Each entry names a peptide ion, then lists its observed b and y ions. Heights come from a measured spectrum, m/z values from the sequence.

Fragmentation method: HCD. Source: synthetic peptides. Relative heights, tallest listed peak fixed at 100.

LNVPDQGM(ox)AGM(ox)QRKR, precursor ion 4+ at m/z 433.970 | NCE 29
175.119 14 y1
228.134 100 b2
288.161 2 y7^3
303.214 1 y2
327.203 25 b3
337.173 4 y8^3
356.180 4 y9^3
396.219 17 y6^2
398.866 1 y10^3
424.255 3 b4
431.737 57 y7^2
437.208 2 y11^3
469.559 61 y12^3
502.582 6 y13^3
505.255 13 y8^2
533.766 29 y9^2
539.282 4 b5
597.795 8 y10^2
655.309 9 y11^2
703.835 10 y12^2
724.362 3 b7

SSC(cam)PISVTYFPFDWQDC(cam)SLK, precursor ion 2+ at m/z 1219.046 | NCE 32
260.197 4 y2
335.102 11 b3
432.155 11 b4
507.260 14 y4
545.239 14 b5
622.286 20 y5
750.345 12 y6
936.424 47 y7
1051.451 12 y8
1198.520 11 y9
1295.573 100 y10
1442.641 43 y11
1605.704 20 y12
1706.752 38 y13
1805.820 5 y14
1892.852 12 y15

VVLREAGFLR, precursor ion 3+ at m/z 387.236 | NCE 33
175.119 28 y1
199.144 4 b2
288.203 4 y2
424.741 7 y7^2
435.271 2 y3
481.283 100 y8^2
492.293 9 y4
493.295 3 b9^2
530.817 88 y9^2
563.330 10 y5
692.373 19 y6
725.430 1 b7

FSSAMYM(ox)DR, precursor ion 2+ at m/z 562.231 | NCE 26
175.119 5 y1
235.108 34 b2
322.140 3 b3
366.146 17 y5^2
393.177 3 b4
401.665 3 y6^2
437.181 12 y3
445.181 9 y7^2
488.697 5 y8^2
524.217 4 b5
600.245 64 y4
731.285 58 y5
802.322 40 y6
889.354 100 y7
976.386 40 y8

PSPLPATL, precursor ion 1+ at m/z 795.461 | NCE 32
185.092 14 b2
233.150 19 y2
282.145 15 b3
304.187 4 y3
395.229 36 b4
401.239 100 y4
492.282 4 b5
514.324 6 y5
563.319 6 b6
611.376 25 y6
664.366 5 b7
698.408 5 y7

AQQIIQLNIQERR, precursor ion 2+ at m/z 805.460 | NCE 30
175.119 100 y1
328.162 100 b3
331.220 100 y2
441.246 100 b4

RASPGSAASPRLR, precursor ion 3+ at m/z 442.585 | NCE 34
158.092 4 b3^2
175.119 100 y1
206.619 2 b4^2
228.146 9 b2
235.130 6 b5^2
271.182 51 y4^2
278.646 21 b6^2
288.203 19 y2
314.164 26 b7^2
314.698 23 y5^2
315.178 34 b3
349.683 13 b8^2
350.217 23 y6^2
385.735 17 y7^2
393.199 9 b9^2
429.251 11 y8^2
457.762 13 y9^2
469.252 45 b5
506.288 64 y10^2
519.776 43 b11^2
541.357 17 y4
549.804 47 y11^2
556.284 53 b6
576.318 13 b12^2
585.323 64 y12^2
627.321 53 b7
698.358 19 b8
770.463 2 y7
785.390 6 b9
914.517 2 y9
1011.569 4 y10

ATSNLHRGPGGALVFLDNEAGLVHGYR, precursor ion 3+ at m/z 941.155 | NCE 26
173.092 2 b2
175.119 10 y1
266.635 3 y4^2
338.182 4 y2
395.204 27 y3
401.222 6 y7^2
436.741 8 y8^2
487.251 2 b5
501.262 2 y9^2
524.768 5 b11^2
532.263 34 y4
558.283 10 y10^2
560.286 41 b12^2
615.797 5 y11^2
616.828 78 b13^2
624.310 7 b6
631.331 20 y5
666.363 100 b14^2
672.339 8 y12^2
739.897 63 b15^2
744.415 7 y6
745.873 12 y13^2
780.411 8 b7
795.407 5 y14^2
796.439 24 b16^2
801.437 37 y7
837.433 5 b8
853.952 34 b17^2
872.474 45 y8
887.468 3 y16^2
910.974 18 b18^2
975.495 29 b19^2
1001.516 17 y9
1011.014 12 b20^2
1039.524 11 b21^2
1048.528 3 b11
1096.066 14 b22^2
1099.577 6 y21^2
1115.559 29 y10
1119.565 4 b12
1145.601 14 b23^2
1168.106 8 y22^2
1214.130 11 b24^2
1230.586 47 y11
1232.649 10 b13
1324.172 3 b26^2
1325.186 5 y25^2
1331.718 17 b14
1343.670 27 y12
1478.786 4 b15
1490.739 25 y13
1589.807 8 y14
1706.897 3 b17
1949.983 2 b19

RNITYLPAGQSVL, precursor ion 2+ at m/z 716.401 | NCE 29
132.102 2 y1
231.170 7 y2
318.202 2 y3
381.219 4 b6^2
384.235 3 b3
429.745 7 b7^2
465.264 4 b8^2
485.283 5 b4
493.775 4 b9^2
557.804 3 b10^2
601.320 14 b11^2
648.346 18 b5
671.372 24 y7
761.430 100 b6
784.456 4 y8
929.520 19 b8
986.542 11 b9
1114.600 10 b10
1201.632 9 b11
1300.701 1 b12

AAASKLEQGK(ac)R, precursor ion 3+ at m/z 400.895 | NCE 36
143.081 35 b2
175.119 17 y1
214.119 1 b3
345.224 3 y2
402.246 24 y3
450.767 14 y7^2
494.283 9 y8^2
529.801 6 y9^2
530.305 43 y4
565.320 2 y10^2
659.347 85 y5
772.431 100 y6
900.526 11 y7
987.558 7 y8

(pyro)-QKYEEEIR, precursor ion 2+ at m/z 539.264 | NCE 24
175.119 40 y1
240.134 78 b2
288.203 38 y2
403.198 32 b3
417.246 36 y3
419.701 12 y6^2
532.240 26 b4
546.288 63 y4
661.283 13 b5
675.331 55 y5
790.325 15 b6
838.394 100 y6